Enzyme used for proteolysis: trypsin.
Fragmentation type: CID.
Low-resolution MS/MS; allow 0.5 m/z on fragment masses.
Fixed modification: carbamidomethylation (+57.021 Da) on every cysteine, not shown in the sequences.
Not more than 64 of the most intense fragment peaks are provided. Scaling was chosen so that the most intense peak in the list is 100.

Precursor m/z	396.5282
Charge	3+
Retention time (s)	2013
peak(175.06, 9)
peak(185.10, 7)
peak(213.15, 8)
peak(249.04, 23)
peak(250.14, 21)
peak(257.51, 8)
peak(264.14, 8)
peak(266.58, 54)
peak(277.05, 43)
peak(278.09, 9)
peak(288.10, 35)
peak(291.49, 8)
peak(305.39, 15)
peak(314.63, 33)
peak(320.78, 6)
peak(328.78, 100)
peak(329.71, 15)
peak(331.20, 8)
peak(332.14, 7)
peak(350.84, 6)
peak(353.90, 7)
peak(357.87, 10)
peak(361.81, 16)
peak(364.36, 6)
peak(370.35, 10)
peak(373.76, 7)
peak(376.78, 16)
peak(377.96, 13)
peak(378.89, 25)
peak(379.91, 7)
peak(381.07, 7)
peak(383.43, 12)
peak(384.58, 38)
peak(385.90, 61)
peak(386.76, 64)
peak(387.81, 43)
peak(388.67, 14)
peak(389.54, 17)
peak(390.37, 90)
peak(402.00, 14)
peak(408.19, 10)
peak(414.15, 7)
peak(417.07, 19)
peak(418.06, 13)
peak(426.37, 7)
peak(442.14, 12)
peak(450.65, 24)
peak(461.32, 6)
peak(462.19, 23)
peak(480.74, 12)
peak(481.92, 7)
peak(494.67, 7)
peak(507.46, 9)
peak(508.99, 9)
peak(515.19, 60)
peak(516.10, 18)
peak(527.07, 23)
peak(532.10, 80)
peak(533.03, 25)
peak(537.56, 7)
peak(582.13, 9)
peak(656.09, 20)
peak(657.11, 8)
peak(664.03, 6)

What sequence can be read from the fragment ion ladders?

In neutral form, the 3+ precursor at m/z 396.5282 has a mass of 1186.563 Da.

y ions read from the C-terminal end; the starting point is water plus a proton (19.018):
y1 175.06: +156.04 = R
y2 288.10: +113.04 = L/I
y3 417.07: +128.97 = E
y4 532.10: +115.03 = D
From the last y ion to the intact peptide (MH+): 655.47 = a gap, left open

Series: b; read from: N-terminus; start: a proton (1.007):
b ion 414.15: +413.14 = a gap, left open
b ion 527.07: +112.92 = L/I
b ion 656.09: +129.02 = E

These steps get as far as <gap 413.14>LEDELR, leaving the gaps open. Read L as L or I.

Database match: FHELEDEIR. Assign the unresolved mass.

413.14 Da is FHE, whose residues add up to 413.170.
The peptide's calculated mass is 1186.562 Da.

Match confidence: firm, 98%
Fragment annotation: {"y1": 175.06, "y2": 288.10, "y3": 417.07, "y4": 532.10, "y4²⁺": 266.58, "y5²⁺": 331.20, "b3": 414.15, "b4": 527.07, "b4²⁺": 264.14, "b5": 656.09, "b5²⁺": 328.78, "b7²⁺": 450.65, "y4-H2O²⁺": 257.51, "b6²⁺ or a3": 385.90, "parent-H2O³⁺": 390.37, "y4 13C": 533.03, "b5 13C": 657.11}